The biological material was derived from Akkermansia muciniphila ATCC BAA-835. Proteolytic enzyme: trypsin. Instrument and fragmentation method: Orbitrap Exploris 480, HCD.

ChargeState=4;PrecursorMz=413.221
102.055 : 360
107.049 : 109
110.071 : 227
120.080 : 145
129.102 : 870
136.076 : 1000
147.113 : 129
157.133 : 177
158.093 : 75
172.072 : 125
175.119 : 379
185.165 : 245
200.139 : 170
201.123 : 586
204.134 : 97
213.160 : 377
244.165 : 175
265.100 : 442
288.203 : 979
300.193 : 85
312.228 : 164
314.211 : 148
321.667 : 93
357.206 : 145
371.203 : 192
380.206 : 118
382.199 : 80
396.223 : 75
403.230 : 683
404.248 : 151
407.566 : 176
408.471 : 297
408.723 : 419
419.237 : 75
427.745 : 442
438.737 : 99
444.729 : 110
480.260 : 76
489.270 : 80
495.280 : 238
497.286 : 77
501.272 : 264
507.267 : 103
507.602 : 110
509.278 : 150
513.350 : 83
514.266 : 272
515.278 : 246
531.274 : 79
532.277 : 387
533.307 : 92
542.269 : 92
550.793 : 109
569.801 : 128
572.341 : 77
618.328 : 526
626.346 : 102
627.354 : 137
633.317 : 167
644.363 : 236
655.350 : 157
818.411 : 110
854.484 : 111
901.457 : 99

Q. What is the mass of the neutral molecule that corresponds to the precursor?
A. The expression (m/z − 1.00728) × 4 evaluates to 1648.855 Da.

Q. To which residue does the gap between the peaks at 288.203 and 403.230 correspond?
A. The match is aspartate (D): gap 115.027, residue mass 115.027.

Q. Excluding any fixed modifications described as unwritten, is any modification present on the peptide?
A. No, there is none to report.

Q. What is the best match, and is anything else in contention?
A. AKNDGRVIYTEDLR, probability 99%

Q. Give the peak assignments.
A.
- 102.055: imm(E)
- 136.076: imm(Y)
- 158.093: y1-NH3
- 175.119: y1
- 200.139: b2
- 288.203: y2
- 321.667: b6 2+
- 371.203: b7 2+
- 403.230: y3
- 419.237: b8-NH3 2+
- 427.745: b8 2+
- 509.278: b9 2+
- 514.266: y4-H2O
- 532.277: y4
- 550.793: b10-H2O 2+
- 633.317: y5
- 854.484: b8

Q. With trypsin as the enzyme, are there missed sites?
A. It contains 2, located after K2 and R6.